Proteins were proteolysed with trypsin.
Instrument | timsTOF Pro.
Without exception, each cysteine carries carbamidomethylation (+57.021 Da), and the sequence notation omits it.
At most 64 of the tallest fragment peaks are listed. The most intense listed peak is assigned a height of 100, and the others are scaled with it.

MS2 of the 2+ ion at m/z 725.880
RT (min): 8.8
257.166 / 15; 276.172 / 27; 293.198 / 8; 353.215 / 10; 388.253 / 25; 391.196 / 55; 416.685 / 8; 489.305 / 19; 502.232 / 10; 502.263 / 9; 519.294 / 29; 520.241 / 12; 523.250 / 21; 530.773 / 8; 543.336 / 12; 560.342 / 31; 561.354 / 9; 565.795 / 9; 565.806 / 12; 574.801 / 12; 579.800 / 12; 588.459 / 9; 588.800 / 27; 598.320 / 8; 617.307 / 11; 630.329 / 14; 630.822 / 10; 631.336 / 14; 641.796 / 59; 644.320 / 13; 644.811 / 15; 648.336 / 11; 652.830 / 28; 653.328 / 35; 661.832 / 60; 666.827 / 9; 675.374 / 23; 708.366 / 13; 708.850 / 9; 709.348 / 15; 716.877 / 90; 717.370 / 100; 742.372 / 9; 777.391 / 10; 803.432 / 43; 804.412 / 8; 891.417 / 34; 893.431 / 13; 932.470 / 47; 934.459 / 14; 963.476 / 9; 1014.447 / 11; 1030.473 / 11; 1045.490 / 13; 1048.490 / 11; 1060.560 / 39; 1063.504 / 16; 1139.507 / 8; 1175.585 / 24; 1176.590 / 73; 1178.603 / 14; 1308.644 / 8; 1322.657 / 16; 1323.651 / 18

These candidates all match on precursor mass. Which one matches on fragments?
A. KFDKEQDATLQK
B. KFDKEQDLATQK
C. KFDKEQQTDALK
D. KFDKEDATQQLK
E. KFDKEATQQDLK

Which one? A, KFDKEQDATLQK. For the b and y ions, the match counts are 19 for A, 16 for B, 12 for C, 13 for D and 12 for E.

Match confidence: very strong
Fragment assignments: 276.172 -> b2; 388.253 -> y3; 391.196 -> b3; 489.305 -> y4; 502.263 -> b4-NH3; 519.294 -> b4; 520.241 -> int(FDKE); 523.250 -> b9-H2O^2+; 560.342 -> y5; 579.800 -> b10-H2O^2+; 588.800 -> b10^2+; 630.329 -> b5-H2O; 644.320 -> b11-NH3^2+; 648.336 -> b5; 652.830 -> b11^2+; 653.328 -> y11-NH3^2+; 661.832 -> y11^2+; 675.374 -> y6; 716.877 -> p-H2O^2+; 717.370 -> p-NH3^2+; 803.432 -> y7; 891.417 -> b7; 932.470 -> y8; 1045.490 -> b9-H2O; 1060.560 -> y9; 1063.504 -> b9; 1175.585 -> y10; 1176.590 -> b10; 1322.657 -> y11; 1323.651 -> y11 isotope